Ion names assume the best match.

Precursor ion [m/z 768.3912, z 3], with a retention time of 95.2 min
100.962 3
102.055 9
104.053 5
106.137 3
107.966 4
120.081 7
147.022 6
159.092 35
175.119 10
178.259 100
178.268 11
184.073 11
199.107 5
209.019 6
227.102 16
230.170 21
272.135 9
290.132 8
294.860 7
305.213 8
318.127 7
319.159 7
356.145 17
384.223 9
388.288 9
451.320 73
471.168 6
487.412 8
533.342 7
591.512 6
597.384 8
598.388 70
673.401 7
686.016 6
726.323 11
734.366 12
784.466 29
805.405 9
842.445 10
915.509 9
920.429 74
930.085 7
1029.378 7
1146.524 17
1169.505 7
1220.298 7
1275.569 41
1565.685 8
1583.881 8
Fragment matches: imm(E) 102.055; imm(M) 104.053; imm(F) 120.081; imm(W) 159.092; int PE-CO 199.107; int PE 227.102; int MW-CO 290.132; tag ion 305.213; int MW 318.127; int PEE 356.145; y3-NH3 2+ 384.223; y1 451.320; y2 598.388; b6 734.366; y3 784.466; b7 805.405; y4 915.509; b8 920.429; b10 1146.524; b11 1275.569
Possible sequences:
* MREFGIADPEEIMWFK[+304.2071] (99%)
PTMs: a TMTpro tag on K16; Elemental formula: C100[13C]7H160N22[15N]2O28S2; Theoretical neutral mass: 2302.1451 Da; Backbone bonds with an ion: 9 of 15; Precursor neutral mass: 2302.152 Da; Order taken from the database: M1-I6, P9-E10

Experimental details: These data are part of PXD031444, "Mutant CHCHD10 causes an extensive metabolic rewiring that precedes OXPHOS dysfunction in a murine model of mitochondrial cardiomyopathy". Sample source (organism): Mus musculus. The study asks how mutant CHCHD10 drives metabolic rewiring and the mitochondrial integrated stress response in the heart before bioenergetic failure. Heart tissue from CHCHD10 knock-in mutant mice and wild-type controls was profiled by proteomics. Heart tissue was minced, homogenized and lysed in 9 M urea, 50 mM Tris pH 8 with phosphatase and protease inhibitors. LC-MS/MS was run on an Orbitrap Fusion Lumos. enzyme=trypsin. Recorded with HCD fragmentation (instrument: Orbitrap Fusion Lumos).